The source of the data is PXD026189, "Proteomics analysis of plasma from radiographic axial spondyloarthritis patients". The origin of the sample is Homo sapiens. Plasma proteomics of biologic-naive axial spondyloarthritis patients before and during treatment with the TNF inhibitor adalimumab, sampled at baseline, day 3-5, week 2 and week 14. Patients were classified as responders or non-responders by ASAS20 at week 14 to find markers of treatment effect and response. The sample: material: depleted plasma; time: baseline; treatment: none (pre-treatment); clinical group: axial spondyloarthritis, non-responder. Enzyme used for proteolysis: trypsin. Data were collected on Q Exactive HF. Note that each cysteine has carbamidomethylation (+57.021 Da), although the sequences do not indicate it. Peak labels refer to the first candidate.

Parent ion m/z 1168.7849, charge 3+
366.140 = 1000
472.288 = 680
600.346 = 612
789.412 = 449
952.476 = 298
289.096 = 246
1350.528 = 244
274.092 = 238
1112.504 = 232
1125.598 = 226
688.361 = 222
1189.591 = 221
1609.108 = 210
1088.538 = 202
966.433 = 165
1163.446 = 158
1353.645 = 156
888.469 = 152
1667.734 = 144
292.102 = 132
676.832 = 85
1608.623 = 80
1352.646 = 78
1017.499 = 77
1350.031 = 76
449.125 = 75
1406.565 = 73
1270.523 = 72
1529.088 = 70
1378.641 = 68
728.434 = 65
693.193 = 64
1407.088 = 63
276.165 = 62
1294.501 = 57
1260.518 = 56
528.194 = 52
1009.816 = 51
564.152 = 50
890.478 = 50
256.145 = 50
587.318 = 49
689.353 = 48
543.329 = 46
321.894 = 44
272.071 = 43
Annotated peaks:
mz,ion
276.165,y2
600.346,y5
728.434,y6
888.469,y7
1017.499,y8
1088.538,y9
1189.591,y10
1352.646,y11
676.832,y11²⁺
1350.031,y21²⁺
1406.565,y22²⁺
1608.623,y25²⁺
289.096,b2
449.125,b3
564.152,b4
693.193,b5
272.071,b2-NH3
Rank 1: CQCDELCSYYQSCCTDYTAECKPQVTR with a sodium ion in place of a proton (+21.982 Da); the site is not settled, good, 90%
Neutral mass: 3503.333 Da